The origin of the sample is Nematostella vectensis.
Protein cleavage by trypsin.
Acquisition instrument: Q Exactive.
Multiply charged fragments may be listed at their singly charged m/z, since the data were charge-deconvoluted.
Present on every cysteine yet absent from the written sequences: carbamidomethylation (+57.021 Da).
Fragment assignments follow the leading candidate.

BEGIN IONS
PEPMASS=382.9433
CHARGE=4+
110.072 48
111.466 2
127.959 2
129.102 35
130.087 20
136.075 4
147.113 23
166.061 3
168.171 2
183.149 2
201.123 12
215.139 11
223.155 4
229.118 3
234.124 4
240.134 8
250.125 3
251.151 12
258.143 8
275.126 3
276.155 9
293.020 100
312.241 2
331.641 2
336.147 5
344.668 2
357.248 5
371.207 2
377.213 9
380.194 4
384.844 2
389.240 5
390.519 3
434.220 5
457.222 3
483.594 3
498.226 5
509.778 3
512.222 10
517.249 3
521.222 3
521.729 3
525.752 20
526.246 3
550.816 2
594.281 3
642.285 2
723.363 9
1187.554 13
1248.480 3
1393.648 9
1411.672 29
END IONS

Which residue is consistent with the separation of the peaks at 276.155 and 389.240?
The gap amounts to 113.085; the matching residue is leucine or isoleucine (L/I) at residue mass 113.084.

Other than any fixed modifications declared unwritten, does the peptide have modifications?
No, none.

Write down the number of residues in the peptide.
The peptide has 13 residues.

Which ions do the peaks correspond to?
y1 (147.113), y2 (276.155), y3 (389.240), y8++ (457.222), y9++ (525.752), y10 (1187.554), y10++ (594.281), y11+++ (434.220), b2 (229.118), b4++ (240.134), y1-H2O (129.102), y1-NH3 (130.087), y2-H2O (258.143), y12-H2O (1411.672), a2 (201.123), internal-LH-CO (223.155), internal-LH (251.151), internal-HH (275.126), internal-ELH (380.194), internal-ELHH (517.249), immonium H (110.072)

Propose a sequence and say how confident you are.
VELHHGDQSHIEK
Certainty: near certain, 99%

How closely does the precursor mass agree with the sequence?
The m/z should be 382.9430 in theory, so the error is +0.7 ppm.

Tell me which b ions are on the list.
b2 and b4.

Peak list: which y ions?
y1, y2, y3, y8, y9, y10 and y11.

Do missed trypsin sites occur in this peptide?
There are none.